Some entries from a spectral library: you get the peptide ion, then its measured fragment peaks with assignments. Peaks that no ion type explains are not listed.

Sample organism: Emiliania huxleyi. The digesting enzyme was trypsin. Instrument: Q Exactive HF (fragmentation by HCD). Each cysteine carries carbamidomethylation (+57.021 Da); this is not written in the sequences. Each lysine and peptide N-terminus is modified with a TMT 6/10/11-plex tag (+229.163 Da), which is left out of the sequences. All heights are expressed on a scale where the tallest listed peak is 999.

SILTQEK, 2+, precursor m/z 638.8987
-----
230.114|32 int. TQ
230.170|999 intact tag
289.207|153 a1
317.202|440 b1
376.276|303 y1
402.292|165 a2
412.276|77 b2-H2O
430.287|371 b2
487.308|30 y2-H2O
505.319|114 y2
515.376|63 a3
543.371|197 b3
616.351|54 y3-NH3
626.409|40 b4-H2O
633.377|91 y3
644.419|69 b4
734.426|125 y4
772.476|37 b5
847.508|89 y5
901.518|46 b6
-----
Confidence in the match: 99%

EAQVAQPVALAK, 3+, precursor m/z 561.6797
-----
101.071|101 Q immonium
169.134|692 int. PV-CO
171.113|59 int. VA
197.129|405 int. PV
200.103|126 int. AQ
230.170|898 intact tag
268.166|276 int. PVA
359.213|149 b1
376.276|855 y1
430.250|200 b2
447.313|745 y2
530.314|108 a3
558.309|999 b3
629.382|100 a4
631.434|482 y4
657.377|562 b4
728.414|236 b5
730.504|56 y5
827.556|110 y6
856.473|271 b6
-----
Confidence in the match: 99%

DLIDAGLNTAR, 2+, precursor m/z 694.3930
-----
158.093|88 y1-NH3
175.119|208 y1
216.098|37 int. NT
230.171|999 intact tag
345.197|410 b1
430.287|75 a2
458.282|199 b2
571.366|71 b3
685.360|60 y7-NH3
686.393|197 b4
702.390|274 y7
757.433|38 b5
814.451|131 b6
912.487|50 y9-H2O
927.536|44 b7
1043.585|61 y10
-----
Confidence in the match: 99%